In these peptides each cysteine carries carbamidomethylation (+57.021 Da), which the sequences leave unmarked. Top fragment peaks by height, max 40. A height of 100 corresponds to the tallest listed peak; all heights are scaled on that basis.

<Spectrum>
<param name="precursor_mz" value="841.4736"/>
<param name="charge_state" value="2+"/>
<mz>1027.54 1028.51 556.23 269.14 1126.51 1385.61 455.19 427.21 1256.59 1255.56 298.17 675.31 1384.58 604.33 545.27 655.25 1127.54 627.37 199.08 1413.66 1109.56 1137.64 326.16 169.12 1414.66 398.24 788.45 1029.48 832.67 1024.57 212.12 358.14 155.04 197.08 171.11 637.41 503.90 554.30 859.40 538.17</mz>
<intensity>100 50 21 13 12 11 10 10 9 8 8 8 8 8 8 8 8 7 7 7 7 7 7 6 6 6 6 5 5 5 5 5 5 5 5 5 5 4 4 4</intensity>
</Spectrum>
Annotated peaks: no assignments
Putative peptide: unassigned

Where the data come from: The sample under study is from Homo sapiens. Instrument = Orbitrap Fusion. Fragment m/z values are accurate only to about 0.5.